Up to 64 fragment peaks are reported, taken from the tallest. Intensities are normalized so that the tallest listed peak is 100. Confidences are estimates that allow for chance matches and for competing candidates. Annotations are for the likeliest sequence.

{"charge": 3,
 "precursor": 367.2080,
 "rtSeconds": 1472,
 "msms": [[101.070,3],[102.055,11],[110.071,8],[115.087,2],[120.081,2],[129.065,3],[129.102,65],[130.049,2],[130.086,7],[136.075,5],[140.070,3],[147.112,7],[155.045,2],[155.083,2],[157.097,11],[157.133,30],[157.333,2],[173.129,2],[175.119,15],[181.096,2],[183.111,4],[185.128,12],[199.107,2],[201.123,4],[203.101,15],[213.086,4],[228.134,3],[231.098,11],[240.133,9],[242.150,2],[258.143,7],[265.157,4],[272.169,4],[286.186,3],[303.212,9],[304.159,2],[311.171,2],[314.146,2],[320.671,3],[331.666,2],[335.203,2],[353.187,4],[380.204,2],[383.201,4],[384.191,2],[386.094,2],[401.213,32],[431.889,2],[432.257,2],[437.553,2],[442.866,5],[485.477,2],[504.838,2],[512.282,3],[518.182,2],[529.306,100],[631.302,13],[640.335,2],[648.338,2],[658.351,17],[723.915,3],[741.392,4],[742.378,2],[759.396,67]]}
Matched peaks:
y1 +K: 147.112
y2 +R: 303.212
y3 +E: 432.257
y4 +P: 529.306
y4++: 265.157
y5 +E: 658.351
y6 +T: 759.396
y6++: 380.204
b2 +LA: 185.128
b3 +G: 242.150
y1-H2O: 129.102
y1-NH3: 130.086
y2-NH3: 286.186
y4-NH3: 512.282
y5-H2O: 640.335
y5-H2O++: 320.671
y6-H2O: 741.392
y6-NH3: 742.378
a2: 157.133
int AG-CO: 101.070
int AG: 129.065
int GV: 157.097
int VT-CO: 173.129
int VT-H2O: 183.111
int VT: 201.123
int TE-CO: 203.101
int TE-H2O: 213.086
int AGV: 228.134
int TE: 231.098
int GVT-H2O: 240.133
int GVT: 258.143
int PER: 383.201
Imm-E: 102.055
What it could be:
* LAGVTEPERK 0.99
Modified residues: none | Elemental formula: C47H82N14O16 | Theoretical neutral mass: 1098.6033 Da | Mass error: -1.0 ppm | Matched intensity: 77% | Protein: GMP synthase [glutamine-hydrolyzing] (guaA, A0AA87NSI4) | Neutral mass: 1098.602 Da

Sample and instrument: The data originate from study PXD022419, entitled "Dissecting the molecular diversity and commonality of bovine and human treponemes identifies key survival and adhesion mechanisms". Sample details: material: cell pellet. The peptides come from proteins digested with trypsin. Instrument: Q Exactive.